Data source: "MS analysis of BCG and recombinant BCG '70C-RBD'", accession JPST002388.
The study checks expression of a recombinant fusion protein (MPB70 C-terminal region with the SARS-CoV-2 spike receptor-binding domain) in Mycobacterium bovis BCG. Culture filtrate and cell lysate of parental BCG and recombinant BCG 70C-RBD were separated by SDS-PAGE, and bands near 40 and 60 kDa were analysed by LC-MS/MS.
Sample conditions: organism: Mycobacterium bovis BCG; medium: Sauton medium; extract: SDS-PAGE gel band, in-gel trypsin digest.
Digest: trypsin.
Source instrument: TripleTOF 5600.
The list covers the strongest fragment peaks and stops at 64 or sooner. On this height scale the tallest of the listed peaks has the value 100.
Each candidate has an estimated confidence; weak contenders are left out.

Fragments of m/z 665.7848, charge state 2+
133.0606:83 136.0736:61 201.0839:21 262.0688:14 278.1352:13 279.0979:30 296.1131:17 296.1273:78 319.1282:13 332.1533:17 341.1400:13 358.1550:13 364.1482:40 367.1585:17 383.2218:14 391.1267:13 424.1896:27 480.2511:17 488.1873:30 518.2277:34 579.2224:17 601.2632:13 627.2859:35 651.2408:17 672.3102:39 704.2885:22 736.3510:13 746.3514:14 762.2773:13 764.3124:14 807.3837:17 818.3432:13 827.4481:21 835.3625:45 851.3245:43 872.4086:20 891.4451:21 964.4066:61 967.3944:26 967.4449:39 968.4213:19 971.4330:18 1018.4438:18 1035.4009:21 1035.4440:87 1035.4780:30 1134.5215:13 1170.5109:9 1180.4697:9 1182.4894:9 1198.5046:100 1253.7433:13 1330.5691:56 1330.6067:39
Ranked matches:
#1 AEYPDQM[+15.9949]LAYN, probability 0.99
Chemical formula: C58H83N13O21S | Theoretical neutral mass: 1329.5547 Da | Precursor mass error: +0.2 ppm | Bonds covered: 7 of 10 | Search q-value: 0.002 | Peptide ends: one end was not made by the enzyme | Order not shown by the fragments: A1-E2, P4-Q6
What each peak is: y1 = 133.0606, imm. Y = 136.0736, b2 = 201.0839, y2-NH3 = 279.0979, y2 = 296.1273, PDQ internal = 341.1400, b3 = 364.1482, y3 = 367.1585, DQM[+15.9949] internal = 391.1267, y4 = 480.2511, PDQM[+15.9949] internal = 488.1873, PDQM[+15.9949]L internal = 601.2632, y5 = 627.2859, PDQM[+15.9949]LA internal = 672.3102, b6 = 704.2885, b7 = 851.3245, b8 = 964.4066, y8 = 967.3944, b9-CH4SO = 971.4330, b9-NH3 = 1018.4438, b9 = 1035.4440, b10-CH4SO = 1134.5215, a10 = 1170.5109, b10-H2O = 1180.4697, b10 = 1198.5046, prec = 1330.5691